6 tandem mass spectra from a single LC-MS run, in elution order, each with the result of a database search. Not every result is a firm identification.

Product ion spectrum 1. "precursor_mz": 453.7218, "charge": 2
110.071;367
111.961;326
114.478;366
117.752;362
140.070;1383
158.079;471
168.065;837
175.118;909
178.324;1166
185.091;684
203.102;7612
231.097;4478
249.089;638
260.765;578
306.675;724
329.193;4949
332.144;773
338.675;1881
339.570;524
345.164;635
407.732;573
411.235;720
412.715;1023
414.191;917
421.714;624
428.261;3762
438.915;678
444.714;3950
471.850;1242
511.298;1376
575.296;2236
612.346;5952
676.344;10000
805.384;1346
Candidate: TETM(+15.99)VGPR
Probability: 0.90
Could also be: n/a
Formula: C36H63N11O14S
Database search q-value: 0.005
Precursor neutral mass: 905.429 Da
Fragment matches:
676.344  y6
203.102  a2
612.346  y6-CH4SO
329.193  y3
231.097  b2
444.714  prec-H2O^2
428.261  y4
575.296  y5
338.675  y6^2
511.298  y5-CH4SO
805.384  y7
175.118  y1
332.144  b3
306.675  y6-CH4SO^2
411.235  y4-NH3
249.089  internal TM(+15.99)

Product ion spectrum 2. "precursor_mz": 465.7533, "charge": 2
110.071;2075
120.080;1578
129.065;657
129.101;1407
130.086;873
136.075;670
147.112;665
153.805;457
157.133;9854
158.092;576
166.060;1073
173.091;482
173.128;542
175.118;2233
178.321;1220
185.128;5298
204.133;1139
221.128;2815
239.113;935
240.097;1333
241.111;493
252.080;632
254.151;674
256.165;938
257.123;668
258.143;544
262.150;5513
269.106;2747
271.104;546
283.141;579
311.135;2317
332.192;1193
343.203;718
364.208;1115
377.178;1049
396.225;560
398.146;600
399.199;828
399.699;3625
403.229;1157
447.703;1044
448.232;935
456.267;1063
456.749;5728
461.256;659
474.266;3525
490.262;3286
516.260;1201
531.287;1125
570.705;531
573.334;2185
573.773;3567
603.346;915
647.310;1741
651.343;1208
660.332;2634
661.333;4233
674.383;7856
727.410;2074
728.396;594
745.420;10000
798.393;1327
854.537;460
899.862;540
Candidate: QQAIIDSR
Probability: 0.95
Could also be: n/a
Formula: C38H67N13O14
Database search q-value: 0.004
Precursor neutral mass: 929.492 Da
Fragment matches:
674.383  y6
456.749  prec-H2O^2
262.150  y2
490.262  y4
311.135  b3-NH3
175.118  y1
240.097  b2-NH3
651.343  b6-H2O
377.178  y3
239.113  b2-H2O
603.346  y5
257.123  b2
158.092  y1-NH3

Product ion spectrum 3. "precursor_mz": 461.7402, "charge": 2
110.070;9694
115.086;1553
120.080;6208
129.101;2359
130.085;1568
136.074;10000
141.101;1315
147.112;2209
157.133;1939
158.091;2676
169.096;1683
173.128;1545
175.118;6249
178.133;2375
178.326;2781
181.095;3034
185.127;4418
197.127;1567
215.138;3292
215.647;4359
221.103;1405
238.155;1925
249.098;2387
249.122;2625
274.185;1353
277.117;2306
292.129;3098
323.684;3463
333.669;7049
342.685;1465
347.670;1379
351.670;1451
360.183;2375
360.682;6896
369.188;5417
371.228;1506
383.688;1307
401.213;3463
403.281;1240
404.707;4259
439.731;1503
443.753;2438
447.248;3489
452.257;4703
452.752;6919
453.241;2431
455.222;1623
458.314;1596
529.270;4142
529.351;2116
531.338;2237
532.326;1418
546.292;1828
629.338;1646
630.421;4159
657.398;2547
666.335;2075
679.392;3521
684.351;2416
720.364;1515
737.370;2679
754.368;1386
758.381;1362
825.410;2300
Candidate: no confident match
Precursor neutral mass: 921.466 Da

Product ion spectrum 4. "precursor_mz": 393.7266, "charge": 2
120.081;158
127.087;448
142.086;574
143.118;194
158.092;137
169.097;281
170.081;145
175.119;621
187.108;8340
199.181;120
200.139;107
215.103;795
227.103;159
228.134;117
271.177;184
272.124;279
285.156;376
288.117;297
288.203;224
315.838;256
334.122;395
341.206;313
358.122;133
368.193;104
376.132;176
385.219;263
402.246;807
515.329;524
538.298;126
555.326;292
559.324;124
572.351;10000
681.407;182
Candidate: DVGLNLR
Probability: 0.85
Could also be: n/a
Formula: C33H59N11O11
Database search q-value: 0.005
Precursor neutral mass: 785.439 Da
Fragment matches:
572.351  y5
187.108  a2
402.246  y3
215.103  b2
175.119  y1
515.329  y4
285.156  internal GLN
555.326  y5-NH3
272.124  b3
288.203  y2
271.177  y2-NH3
158.092  y1-NH3
228.134  internal LN
200.139  internal LN-CO

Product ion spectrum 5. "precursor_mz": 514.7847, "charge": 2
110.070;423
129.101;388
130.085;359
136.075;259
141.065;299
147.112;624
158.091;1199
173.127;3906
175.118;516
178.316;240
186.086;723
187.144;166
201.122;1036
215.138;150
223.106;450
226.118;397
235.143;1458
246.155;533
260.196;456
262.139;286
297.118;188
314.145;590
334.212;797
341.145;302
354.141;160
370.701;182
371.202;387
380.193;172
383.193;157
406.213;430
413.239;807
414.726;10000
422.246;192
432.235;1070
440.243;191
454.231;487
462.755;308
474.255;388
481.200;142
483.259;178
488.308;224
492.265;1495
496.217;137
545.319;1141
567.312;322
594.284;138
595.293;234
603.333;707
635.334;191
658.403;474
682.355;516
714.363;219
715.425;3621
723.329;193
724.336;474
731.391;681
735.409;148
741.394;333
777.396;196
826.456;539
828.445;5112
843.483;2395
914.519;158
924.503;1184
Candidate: NAQGLLWAR
Probability: 0.99
Could also be: n/a
Formula: C46H73N15O12
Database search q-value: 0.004
Precursor neutral mass: 1027.555 Da
Fragment matches:
715.425  y6
843.483  y7
158.091  a2
545.319  y4
432.235  y3
186.086  b2
314.145  b3
826.456  y7-NH3
246.155  y2
175.118  y1
658.403  y5
422.246  y7^2
297.118  b3-NH3
354.141  b4-NH3
914.519  y8

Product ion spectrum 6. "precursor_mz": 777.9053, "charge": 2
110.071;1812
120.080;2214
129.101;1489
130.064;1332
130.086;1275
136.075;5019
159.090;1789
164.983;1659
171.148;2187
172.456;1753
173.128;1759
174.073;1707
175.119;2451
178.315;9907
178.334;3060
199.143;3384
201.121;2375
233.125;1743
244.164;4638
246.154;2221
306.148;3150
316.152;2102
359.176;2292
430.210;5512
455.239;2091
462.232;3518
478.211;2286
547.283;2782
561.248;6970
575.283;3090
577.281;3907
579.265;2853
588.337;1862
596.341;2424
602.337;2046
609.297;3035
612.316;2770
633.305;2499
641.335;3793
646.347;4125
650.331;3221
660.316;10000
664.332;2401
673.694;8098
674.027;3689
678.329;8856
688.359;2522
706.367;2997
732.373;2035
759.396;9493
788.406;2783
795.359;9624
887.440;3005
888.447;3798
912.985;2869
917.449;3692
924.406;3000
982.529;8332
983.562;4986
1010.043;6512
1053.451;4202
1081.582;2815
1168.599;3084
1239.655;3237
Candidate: none found
Precursor neutral mass: 1553.796 Da
Seems to contain ions of: AFVHWFVGEGM(+15.99)EEGEFSEAR (3+, m/z 777.34): y1 175.119, y2 246.154, b4 455.239, y4 462.232, y5 609.297, y7 795.359, y8 924.406, y9 1053.451

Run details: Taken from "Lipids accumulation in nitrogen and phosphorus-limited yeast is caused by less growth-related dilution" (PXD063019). Species in the dataset: Yarrowia lipolytica and Rhodotorula toruloides. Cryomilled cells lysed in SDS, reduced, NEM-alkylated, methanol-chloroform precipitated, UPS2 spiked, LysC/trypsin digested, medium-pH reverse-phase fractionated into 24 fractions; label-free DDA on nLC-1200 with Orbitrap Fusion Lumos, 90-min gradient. Experimental condition: strain: IFO0880; material: cells; method: label-free data-dependent acquisition, Orbitrap Fusion Lumos. The protease used was trypsin. These are HCD spectra.